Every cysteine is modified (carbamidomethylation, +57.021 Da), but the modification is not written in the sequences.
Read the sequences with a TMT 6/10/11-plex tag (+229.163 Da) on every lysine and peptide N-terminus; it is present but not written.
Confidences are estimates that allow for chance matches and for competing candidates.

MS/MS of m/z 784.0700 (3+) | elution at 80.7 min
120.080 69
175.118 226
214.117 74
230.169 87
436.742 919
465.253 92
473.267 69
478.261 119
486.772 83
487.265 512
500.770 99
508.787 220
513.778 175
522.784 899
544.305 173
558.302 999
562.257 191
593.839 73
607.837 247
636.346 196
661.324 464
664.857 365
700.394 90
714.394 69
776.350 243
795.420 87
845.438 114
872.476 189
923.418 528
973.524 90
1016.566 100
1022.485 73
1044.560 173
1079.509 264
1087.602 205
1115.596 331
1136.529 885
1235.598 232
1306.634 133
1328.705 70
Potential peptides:
  RGTGGVDTAAVGGVFDVSNADR (near certain)
Theoretical neutral mass: 2349.1876 Da | Matched intensity: 90% | Cleavages seen: 12 of 21 | Protein match: Creatine kinase B-type (CKB, A0ABI7XBY7) | Measured neutral mass: 2349.188 Da | Order not fixed by the main ion series: R1-D7, S18-D21
Fragment assignments:
- 558.30: b10^2
- 436.74: b7^2
- 522.78: b9^2
- 1136.53: y11
- 923.42: y8
- 487.27: b8^2
- 661.32: y6
- 664.86: b13^2
- 1115.60: b10
- 1079.51: y10
- 607.84: b11^2
- 776.35: y7
- 1235.60: y12
- 175.12: y1
- 1087.60: a10
- 636.35: b12^2
- 562.26: y5
- 872.48: b7
- 513.78: b9-18^2
- 1044.56: b9
- 1306.63: y13
- 478.26: b8-18^2
- 845.44: b16^2
- 1016.57: a9
- 973.52: b8
- 230.17: intact tag
- 214.12: int GGV
- 1022.49: y9
- 1328.71: b13
- 120.08: F immonium
- 714.39: b14^2

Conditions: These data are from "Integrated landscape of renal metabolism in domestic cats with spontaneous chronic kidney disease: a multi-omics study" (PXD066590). The analysed material came from Felis catus. Proteolytic enzyme: trypsin. Acquisition instrument: Orbitrap Fusion Lumos.